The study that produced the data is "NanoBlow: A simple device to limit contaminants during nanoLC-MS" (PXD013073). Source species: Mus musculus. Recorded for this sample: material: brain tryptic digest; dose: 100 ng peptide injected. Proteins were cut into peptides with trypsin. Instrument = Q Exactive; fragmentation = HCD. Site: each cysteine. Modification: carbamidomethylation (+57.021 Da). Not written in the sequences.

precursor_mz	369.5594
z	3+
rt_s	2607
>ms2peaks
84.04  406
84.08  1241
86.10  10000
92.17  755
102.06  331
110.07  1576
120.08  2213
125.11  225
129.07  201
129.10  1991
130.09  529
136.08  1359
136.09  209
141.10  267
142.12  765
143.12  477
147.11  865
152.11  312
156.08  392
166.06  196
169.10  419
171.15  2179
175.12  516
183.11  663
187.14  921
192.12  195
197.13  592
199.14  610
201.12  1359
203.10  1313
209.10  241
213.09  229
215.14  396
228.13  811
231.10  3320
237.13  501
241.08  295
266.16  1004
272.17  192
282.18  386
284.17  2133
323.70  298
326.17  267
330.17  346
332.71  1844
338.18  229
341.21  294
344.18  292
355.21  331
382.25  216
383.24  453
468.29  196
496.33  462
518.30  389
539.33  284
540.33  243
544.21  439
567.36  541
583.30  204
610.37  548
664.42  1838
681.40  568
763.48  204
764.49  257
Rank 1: LTEVPALVHK
P(correct): 99%
Mods: none
Chemical formula: C51H87N13O14
Intensity explained: 66%
Bonds covered: 8 of 9
From protein: Pregnancy zone protein (Pzp, Q61838)
Residues: 899-908
Protein's organism: Mus musculus
Stretches of unproven order: L1-T2
Fragment ions:
- 84.04: immonium E-H2O
- 84.08: immonium K-NH3
- 86.10: immonium L/I
- 102.06: immonium E
- 110.07: immonium H
- 129.10: y1-H2O
- 130.09: y1-NH3
- 141.10: internal-PA-CO
- 147.11: y1
- 169.10: internal-PA
- 187.14: a2
- 192.12: y3 2+
- 197.13: b2-H2O
- 203.10: internal-TE-CO
- 213.09: internal-TE-H2O
- 215.14: b2
- 231.10: internal-TE
- 237.13: internal-VH
- 266.16: y2-H2O
- 282.18: internal-PAL
- 284.17: y2
- 326.17: b3-H2O
- 330.17: internal-TEV
- 332.71: y6 2+
- 344.18: b3
- 382.25: y7 2+
- 383.24: y3
- 496.33: y4
- 567.36: y5
- 664.42: y6
- 763.48: y7